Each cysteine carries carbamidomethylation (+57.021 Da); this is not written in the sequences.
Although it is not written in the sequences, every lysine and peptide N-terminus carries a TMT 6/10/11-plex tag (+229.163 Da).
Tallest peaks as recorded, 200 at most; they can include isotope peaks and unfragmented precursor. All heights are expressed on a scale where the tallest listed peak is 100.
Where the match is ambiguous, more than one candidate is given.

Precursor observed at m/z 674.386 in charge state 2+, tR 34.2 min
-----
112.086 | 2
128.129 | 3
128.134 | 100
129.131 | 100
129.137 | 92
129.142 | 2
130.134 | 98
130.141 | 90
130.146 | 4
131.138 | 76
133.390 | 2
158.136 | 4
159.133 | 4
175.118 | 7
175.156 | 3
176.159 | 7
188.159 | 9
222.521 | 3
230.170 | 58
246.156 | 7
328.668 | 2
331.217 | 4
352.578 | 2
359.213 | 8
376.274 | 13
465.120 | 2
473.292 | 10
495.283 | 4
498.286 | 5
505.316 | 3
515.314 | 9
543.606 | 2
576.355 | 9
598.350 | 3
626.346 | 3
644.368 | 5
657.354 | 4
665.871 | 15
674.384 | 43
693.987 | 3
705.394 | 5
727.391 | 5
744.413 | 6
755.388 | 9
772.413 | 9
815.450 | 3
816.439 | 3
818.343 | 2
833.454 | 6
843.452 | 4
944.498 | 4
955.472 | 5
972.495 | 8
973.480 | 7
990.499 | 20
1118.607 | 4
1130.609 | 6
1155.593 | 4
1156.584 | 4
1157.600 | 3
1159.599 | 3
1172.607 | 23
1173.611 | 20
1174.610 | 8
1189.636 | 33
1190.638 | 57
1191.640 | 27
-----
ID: ERQEAEK (confidence 0.99)
Backbone bonds with an ion: 6 of 6; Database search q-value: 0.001; Organism: Homo sapiens; Order not fixed by the main ion series: none
Fragment ions: imm. R-NH3 = 112.086, reporter = 128.129, reporter = 128.134, reporter = 129.131, reporter = 129.137, reporter = 129.142, reporter = 130.134, reporter = 130.141, reporter = 130.146, reporter = 131.138, intact tag = 230.170, a1 = 331.217, b1 = 359.213, y1 = 376.274, y6++ = 495.283, b2-NH3 = 498.286, y2 = 505.316, b2 = 515.314, y3 = 576.355, b3-NH3 = 626.346, precursor-NH3++ = 665.871, precursor++ = 674.384, y4 = 705.394, b4-NH3 = 755.388, b4 = 772.413, y5-H2O = 815.450, y5 = 833.454, b5 = 843.452, a6 = 944.498, b6-NH3 = 955.472, b6 = 972.495

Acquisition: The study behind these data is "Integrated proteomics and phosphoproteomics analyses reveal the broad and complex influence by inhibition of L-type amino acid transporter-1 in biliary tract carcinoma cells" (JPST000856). The biological source of the sample is Homo sapiens. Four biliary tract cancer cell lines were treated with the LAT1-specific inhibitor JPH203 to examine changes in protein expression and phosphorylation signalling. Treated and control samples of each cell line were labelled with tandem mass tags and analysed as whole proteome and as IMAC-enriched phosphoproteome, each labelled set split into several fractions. Sample details: strain: KKU-213; material: biliary tract cancer cells; extract: whole proteome. Proteolysis: trypsin. Instrument of acquisition: Q Exactive.